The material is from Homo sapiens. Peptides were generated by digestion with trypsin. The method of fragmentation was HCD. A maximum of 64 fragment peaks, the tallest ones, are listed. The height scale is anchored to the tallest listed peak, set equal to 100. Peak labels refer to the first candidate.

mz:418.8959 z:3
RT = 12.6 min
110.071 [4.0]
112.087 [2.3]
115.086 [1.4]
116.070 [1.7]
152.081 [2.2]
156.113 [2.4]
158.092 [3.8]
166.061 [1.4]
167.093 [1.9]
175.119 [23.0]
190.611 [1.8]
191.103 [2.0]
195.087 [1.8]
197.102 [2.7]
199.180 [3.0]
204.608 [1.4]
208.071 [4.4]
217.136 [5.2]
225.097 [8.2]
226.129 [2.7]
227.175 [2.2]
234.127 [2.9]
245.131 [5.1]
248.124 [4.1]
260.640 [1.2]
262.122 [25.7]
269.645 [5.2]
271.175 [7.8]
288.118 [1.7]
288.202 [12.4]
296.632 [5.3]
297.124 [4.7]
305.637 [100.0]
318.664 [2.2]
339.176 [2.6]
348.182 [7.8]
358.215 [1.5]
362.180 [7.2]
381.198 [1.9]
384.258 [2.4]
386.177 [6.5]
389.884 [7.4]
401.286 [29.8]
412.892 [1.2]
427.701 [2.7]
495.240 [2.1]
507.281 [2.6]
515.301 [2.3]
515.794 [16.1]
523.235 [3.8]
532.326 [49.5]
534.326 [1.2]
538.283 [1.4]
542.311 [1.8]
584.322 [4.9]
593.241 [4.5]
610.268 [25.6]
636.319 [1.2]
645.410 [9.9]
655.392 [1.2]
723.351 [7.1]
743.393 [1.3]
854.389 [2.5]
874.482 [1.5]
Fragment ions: y1 +R (175.119); y2 +L (288.202); y3 +L (401.286); y4 +M (532.326); y5 +I (645.410); y7 +ND (874.482); y8++ +R (515.794); y9++ +H (584.322); y9+++ (389.884); b2 +SH (225.097); b3 +R (381.198); b3++ (191.103); b4 +N (495.240); b4++ (248.124); b5 +D (610.268); b5++ (305.637); b6 +I (723.351); b6++ (362.180); b7 +M (854.389); b7++ (427.701); y1-NH3 (158.092); y2-NH3 (271.175); y3-NH3 (384.258); y4-NH3 (515.301); y8-NH3++ (507.281); b5-NH3 (593.241); b5-H2O++ (296.632); b5-NH3++ (297.124); a2 (197.102); prec-H2O+++ (412.892); internal-LL-CO (199.180); internal-IM-CO (217.136); internal-LL (227.175); internal-IM (245.131); internal-IML (358.215); internal-RND (386.177); internal-HRND (523.235); H immonium (110.071); R-NH3 immonium (112.087)
Ranked matches:
- SHRNDIMLLR (almost certain)
Modifications: none | Error: -0.3 ppm | Matched intensity: 83% | Bonds covered: 9 of 9 | Observed mass: 1253.666 Da | Residues whose order the peaks leave open: none